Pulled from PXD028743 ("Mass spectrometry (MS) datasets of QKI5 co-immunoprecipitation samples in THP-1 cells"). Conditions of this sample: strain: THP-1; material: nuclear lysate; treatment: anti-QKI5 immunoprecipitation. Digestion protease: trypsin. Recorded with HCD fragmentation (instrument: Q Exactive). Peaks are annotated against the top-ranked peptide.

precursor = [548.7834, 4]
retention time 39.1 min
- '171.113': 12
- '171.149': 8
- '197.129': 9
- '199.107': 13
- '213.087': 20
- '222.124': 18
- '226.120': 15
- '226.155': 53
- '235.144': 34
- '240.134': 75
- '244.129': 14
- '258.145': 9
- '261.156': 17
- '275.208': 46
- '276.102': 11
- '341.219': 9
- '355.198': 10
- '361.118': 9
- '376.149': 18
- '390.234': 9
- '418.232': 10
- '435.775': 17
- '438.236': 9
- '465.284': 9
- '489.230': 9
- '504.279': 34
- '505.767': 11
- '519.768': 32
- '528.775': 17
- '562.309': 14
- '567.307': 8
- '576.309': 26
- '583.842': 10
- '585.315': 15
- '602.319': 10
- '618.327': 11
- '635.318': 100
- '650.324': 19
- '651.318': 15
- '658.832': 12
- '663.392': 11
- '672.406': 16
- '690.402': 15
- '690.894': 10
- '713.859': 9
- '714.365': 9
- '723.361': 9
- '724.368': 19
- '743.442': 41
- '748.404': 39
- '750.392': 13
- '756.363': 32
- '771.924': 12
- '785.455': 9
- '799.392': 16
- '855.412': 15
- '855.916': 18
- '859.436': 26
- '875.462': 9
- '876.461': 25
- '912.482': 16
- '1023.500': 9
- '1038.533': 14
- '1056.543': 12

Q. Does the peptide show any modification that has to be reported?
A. Yes. On the peptide: oxidation on M11.

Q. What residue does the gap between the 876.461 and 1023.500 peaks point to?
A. That is a gap of 147.039, so it matches methionine (M) with oxidation (residue mass 147.035).

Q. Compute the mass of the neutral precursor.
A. Evaluating 4 × (m/z − 1.00728) gives 2191.104 Da.

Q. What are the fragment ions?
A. 275.208 [y2], 390.234 [y3], 504.279 [y4], 635.318 [y5], 748.404 [y6], 876.461 [y7], 1023.500 [y8], 650.324 [y10++], 756.363 [y12++], 855.412 [y14++], 258.145 [b2], 355.198 [b3], 1056.543 [b9], 528.775 [b9++], 585.315 [b10++], 658.832 [b11++], 244.129 [y4-NH3++], 859.436 [y7-NH3], 618.327 [y10-CH4SO++], 724.368 [y12-CH4SO++], 240.134 [b2-H2O], 465.284 [b4-H2O], 875.462 [b8-H2O], 438.236 [b8-H2O++], 1038.533 [b9-H2O], 519.768 [b9-H2O++], 576.309 [b10-H2O++], 713.859 [b12-H2O++], 171.113 [PT-CO internal], 199.107 [PT internal], 213.087 [PD internal], 226.155 [KP internal], 276.102 [M(ox)Q internal], 361.118 [MND internal], 376.149 [PDY internal], 714.365 [b12-H2O++ iso1], 855.916 [y14++ iso1]

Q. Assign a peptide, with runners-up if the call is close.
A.
* EKPKPTPDYLM(ox)QLMNDKK (prob. 0.99)

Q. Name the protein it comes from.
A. KH domain-containing RNA-binding protein QKI (QKI, Q96PU8), residues 9 to 26.

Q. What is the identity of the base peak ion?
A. The peak at m/z 635.318 is y5: the last 5 residues (MNDKK), charge 1+.